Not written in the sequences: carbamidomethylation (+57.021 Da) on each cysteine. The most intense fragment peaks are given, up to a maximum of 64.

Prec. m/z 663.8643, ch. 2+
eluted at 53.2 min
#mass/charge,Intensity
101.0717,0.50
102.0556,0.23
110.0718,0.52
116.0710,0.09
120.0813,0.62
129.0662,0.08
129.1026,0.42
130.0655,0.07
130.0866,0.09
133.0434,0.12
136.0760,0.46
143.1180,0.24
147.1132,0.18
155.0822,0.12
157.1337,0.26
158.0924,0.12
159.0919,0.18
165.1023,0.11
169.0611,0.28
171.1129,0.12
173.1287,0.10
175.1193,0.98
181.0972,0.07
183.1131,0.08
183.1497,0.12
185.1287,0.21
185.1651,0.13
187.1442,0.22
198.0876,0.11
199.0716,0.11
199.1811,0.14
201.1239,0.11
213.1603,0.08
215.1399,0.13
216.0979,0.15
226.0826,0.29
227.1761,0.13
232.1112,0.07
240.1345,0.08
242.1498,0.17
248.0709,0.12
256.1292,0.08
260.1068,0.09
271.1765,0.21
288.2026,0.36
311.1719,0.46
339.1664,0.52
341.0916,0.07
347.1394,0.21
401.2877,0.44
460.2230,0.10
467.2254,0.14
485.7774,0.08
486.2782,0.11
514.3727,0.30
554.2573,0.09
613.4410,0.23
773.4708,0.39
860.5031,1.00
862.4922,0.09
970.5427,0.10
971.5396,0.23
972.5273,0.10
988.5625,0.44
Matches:
1. AN[Ammonia-loss]GLQSCVIIIR (0.75)
2. another sequence or form (0.25)
Peak annotations:
mz,ion
860.5031,y7
175.1193,y1
339.1664,b4
101.0717,Imm-Q
311.1719,a4
988.5625,y8
401.2877,y3
773.4708,y6
288.2026,y2
514.3727,y4
226.0826,b3
169.0611,b2
143.1180,int. GL-CO
971.5396,y8-NH3
613.4410,y5
347.1394,int. SCV
271.1765,y2-NH3
242.1498,int. LQ
216.0979,int. QS
199.1811,int. II-CO
467.2254,b5
185.1651,int. VI-CO
227.1761,int. II
158.0924,y1-NH3
171.1129,int. GL
248.0709,int. SC
133.0434,Imm-C(cam)
486.2782,int. CVII
198.0876,a3
460.2230,int. SCVI
970.5427,y8-H2O
554.2573,b6
260.1068,int. CV
485.7774,y8-H2O^2
213.1603,int. VI
232.1112,int. CV-CO

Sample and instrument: Sample: Homo sapiens. Protease used: trypsin. Spectra were recorded on Q Exactive using HCD fragmentation.